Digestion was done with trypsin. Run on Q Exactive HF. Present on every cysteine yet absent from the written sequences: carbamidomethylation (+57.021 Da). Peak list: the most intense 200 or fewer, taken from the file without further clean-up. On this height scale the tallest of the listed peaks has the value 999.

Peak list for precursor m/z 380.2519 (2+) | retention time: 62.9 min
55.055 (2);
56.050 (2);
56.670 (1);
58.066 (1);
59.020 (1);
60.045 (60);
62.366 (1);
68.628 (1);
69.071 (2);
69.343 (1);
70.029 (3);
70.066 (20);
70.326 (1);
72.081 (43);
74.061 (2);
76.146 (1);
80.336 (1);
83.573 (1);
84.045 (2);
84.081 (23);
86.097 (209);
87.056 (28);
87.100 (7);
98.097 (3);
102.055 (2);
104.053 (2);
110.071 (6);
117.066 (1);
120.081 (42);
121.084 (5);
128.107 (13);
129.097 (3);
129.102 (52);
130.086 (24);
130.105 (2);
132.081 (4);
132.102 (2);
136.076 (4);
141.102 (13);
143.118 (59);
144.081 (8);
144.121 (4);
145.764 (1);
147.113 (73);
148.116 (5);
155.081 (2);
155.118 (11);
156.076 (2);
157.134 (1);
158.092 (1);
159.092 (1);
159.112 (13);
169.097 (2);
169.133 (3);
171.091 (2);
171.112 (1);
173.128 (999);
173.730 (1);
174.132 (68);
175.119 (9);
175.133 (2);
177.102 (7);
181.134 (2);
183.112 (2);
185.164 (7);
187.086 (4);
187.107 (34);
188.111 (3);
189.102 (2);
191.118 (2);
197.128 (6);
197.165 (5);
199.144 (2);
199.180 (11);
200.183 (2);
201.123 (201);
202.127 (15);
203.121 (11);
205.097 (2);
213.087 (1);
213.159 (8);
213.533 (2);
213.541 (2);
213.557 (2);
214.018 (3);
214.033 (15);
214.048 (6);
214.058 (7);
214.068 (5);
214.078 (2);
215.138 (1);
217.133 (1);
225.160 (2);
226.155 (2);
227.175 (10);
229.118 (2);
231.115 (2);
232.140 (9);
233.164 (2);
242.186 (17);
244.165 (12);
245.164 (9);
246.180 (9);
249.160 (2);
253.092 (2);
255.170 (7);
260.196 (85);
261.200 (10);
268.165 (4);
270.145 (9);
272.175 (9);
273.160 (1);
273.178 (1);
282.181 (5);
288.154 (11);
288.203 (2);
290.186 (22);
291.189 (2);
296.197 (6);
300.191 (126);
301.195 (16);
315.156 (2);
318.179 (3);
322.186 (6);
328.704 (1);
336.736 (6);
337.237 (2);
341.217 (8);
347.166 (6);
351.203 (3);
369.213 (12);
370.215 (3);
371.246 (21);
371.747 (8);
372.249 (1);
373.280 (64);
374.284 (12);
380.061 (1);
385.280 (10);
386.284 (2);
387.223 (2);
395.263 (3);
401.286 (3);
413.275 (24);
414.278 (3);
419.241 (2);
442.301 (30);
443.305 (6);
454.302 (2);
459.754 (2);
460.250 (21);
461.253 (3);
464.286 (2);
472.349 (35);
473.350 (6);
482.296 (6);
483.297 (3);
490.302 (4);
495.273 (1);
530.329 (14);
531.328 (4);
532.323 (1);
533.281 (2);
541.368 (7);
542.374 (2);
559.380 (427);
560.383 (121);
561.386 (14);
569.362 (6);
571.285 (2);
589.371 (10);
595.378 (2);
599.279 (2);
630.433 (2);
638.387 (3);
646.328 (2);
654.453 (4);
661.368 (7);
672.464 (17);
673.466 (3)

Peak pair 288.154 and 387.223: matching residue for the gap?
They sit 99.069 apart, and that matches valine (V) (residue mass 99.068).

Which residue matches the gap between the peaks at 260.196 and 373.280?
The gap comes to 113.084. The residue that fits is leucine or isoleucine (L/I), residue mass 113.084.

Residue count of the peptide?
Residue count: 7.

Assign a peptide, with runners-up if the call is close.
#1 SLSVLLK [99%]

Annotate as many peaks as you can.
ion	m/z
a(2)	173.128
y(5)	559.380
immonium L/I	86.097
b(2)	201.123
internal-LSV	300.191
y(5) isotope	560.383
y(2)	260.196
y(1)	147.113
a(2) isotope	174.132
y(3)	373.280
a(1)	60.045
y(1)-H2O	129.102
immonium V	72.081
y(4)	472.349
internal-SV	187.107
y(1)-NH3	130.086
internal-LSVL	413.275
immonium K-NH3	84.081
parent-H2O++	371.246
y(6)	672.464
y(2)-H2O	242.186
internal-LSV isotope	301.195
b(2) isotope	202.127
y(5) 2nd isotope	561.386
internal-SV-CO	159.112
y(3) isotope	374.284
b(4)-H2O	369.213
internal-LL-CO	199.180
b(3)	288.154
internal-LL	227.175
y(2) isotope	261.200
b(3)-H2O	270.145
internal-VL	213.159
parent-H2O++ isotope	371.747
immonium L/I isotope	87.100
y(5)-H2O	541.368
internal-VL-CO	185.164
y(6)++	336.736
y(4) isotope	473.350
b(5)-H2O	482.296
internal-LSV-H2O	282.181
y(1) isotope	148.116
y(6)-H2O	654.453
b(4)-H2O isotope	370.215
internal-LSVL isotope	414.278
internal-SV isotope	188.111
b(5)-H2O isotope	483.297
y(6) isotope	673.466
b(4)	387.223
y(5)-H2O isotope	542.374
b(2)-H2O	183.112
b(6)-H2O	595.378
internal-SV-H2O	169.097
y(6)++ isotope	337.237
y(1)-H2O isotope	130.105
a(2) 2nd isotope	175.133
internal-LL-CO isotope	200.183
parent-H2O++ 2nd isotope	372.249

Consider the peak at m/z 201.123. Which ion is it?
The peak at m/z 201.123 is assigned to b(2), which represents the first 2 residues (SL), charge 1+.

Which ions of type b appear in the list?
b2, b3 and b4.

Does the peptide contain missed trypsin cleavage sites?
Zero.